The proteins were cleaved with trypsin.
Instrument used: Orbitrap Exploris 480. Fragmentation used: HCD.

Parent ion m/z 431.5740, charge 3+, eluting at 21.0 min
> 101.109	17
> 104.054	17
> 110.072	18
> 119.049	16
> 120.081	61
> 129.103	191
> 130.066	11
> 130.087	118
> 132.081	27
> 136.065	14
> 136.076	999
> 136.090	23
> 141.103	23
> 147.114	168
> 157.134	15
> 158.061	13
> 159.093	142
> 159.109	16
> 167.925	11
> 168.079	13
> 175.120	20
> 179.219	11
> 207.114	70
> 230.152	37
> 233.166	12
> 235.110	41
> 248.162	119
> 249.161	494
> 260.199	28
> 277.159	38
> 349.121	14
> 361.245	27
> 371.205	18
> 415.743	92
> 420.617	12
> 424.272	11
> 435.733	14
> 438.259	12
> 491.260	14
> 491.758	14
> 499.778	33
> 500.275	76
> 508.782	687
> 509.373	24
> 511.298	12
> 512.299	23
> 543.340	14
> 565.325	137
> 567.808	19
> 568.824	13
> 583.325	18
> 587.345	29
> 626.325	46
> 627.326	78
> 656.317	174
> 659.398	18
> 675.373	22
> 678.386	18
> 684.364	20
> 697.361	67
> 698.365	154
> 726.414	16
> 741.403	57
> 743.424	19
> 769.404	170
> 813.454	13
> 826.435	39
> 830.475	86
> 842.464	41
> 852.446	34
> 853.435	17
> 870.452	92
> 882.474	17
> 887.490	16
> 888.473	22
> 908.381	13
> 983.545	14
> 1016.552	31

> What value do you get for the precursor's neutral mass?
Result 1291.700 Da; calc: (m/z − 1.00728) × 3.

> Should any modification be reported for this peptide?
No, there is none to report.

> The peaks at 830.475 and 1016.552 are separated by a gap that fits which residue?
With a residue mass of 186.079, tryptophan (W) matches the gap of 186.077.

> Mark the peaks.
[(101.11, "immonium K"), (129.10, "y1-H2O"), (130.09, "y1-NH3"), (136.08, "immonium Y"), (147.11, "y1"), (159.09, "immonium W"), (230.15, "y2-H2O"), (248.16, "y2"), (249.16, "a2"), (277.16, "b2"), (361.25, "y3"), (415.74, "y7 2+"), (499.78, "y8-H2O 2+"), (500.28, "y8-NH3 2+"), (508.78, "y8 2+"), (565.33, "y9 2+"), (587.35, "y5"), (726.41, "y6-NH3"), (813.45, "y7-NH3"), (830.48, "y7"), (1016.55, "y8")]

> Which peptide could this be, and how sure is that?
1. YIWSRPEITK	0.99

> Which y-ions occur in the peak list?
y1, y2, y3, y5, y7, y8 and y9.

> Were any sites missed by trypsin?
Zero missed sites.

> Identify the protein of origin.
Spore cortex-lytic enzyme (DEACI_0390, A0A8S0VVL5), residues 210 to 219.

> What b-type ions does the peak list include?
b2.